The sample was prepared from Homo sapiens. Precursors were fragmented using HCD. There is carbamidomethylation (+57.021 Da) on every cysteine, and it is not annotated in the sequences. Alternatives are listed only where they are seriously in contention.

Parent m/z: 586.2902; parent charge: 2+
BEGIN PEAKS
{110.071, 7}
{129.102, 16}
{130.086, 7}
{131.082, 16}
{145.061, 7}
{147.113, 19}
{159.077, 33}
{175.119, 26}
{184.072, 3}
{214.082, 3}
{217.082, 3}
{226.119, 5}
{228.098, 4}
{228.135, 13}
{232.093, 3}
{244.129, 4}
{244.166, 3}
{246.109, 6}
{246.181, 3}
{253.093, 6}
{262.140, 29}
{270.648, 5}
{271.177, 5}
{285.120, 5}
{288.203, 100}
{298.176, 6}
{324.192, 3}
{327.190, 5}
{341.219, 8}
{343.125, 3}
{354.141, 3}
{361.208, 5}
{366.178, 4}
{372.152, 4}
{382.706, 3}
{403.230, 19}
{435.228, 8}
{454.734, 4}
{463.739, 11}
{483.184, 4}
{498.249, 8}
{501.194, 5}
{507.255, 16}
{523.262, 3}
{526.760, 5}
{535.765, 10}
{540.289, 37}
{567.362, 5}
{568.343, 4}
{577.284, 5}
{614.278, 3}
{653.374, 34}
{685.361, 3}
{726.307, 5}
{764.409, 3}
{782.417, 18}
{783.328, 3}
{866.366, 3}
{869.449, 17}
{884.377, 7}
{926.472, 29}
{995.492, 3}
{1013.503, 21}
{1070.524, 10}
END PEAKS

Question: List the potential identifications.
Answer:
* TGSGSELHDLR (prob. 99%)

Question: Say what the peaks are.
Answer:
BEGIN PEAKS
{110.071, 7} [H immonium]
{129.102, 16} [unknown]
{130.086, 7} [unknown]
{131.082, 16} [a2]
{145.061, 7} [GS internal]
{147.113, 19} [unknown]
{159.077, 33} [b2]
{175.119, 26} [y1]
{184.072, 3} [unknown]
{214.082, 3} [SGS-H2O internal]
{217.082, 3} [SE internal]
{226.119, 5} [unknown]
{228.098, 4} [b3-H2O]
{228.135, 13} [unknown]
{232.093, 3} [SGS internal]
{244.129, 4} [unknown]
{244.166, 3} [unknown]
{246.109, 6} [b3]
{246.181, 3} [unknown]
{253.093, 6} [HD internal]
{262.140, 29} [unknown]
{270.648, 5} [unknown]
{271.177, 5} [y2-NH3]
{285.120, 5} [b4-H2O]
{288.203, 100} [y2]
{298.176, 6} [unknown]
{324.192, 3} [unknown]
{327.190, 5} [y5++]
{341.219, 8} [unknown]
{343.125, 3} [unknown]
{354.141, 3} [unknown]
{361.208, 5} [unknown]
{366.178, 4} [LHD internal]
{372.152, 4} [b5-H2O]
{382.706, 3} [y6-H2O++]
{403.230, 19} [y3]
{435.228, 8} [y7++]
{454.734, 4} [y8-H2O++]
{463.739, 11} [y8++]
{483.184, 4} [unknown]
{498.249, 8} [y9-H2O++]
{501.194, 5} [b6-H2O]
{507.255, 16} [y9++]
{523.262, 3} [y4-NH3]
{526.760, 5} [y10-H2O++]
{535.765, 10} [y10++]
{540.289, 37} [y4]
{567.362, 5} [unknown]
{568.343, 4} [unknown]
{577.284, 5} [p-H2O++]
{614.278, 3} [b7-H2O]
{653.374, 34} [y5]
{685.361, 3} [unknown]
{726.307, 5} [unknown]
{764.409, 3} [y6-H2O]
{782.417, 18} [y6]
{783.328, 3} [unknown]
{866.366, 3} [b9-H2O]
{869.449, 17} [y7]
{884.377, 7} [b9]
{926.472, 29} [y8]
{995.492, 3} [y9-H2O]
{1013.503, 21} [y9]
{1070.524, 10} [y10]
END PEAKS

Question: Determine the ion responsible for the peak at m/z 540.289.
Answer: That peak, m/z 540.289, is y4: the last 4 residues (HDLR), charge 1+.

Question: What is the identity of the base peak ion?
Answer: m/z 288.203: y2, the last 2 residues (LR), charge 1+.

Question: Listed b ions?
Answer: b2, b3 and b9.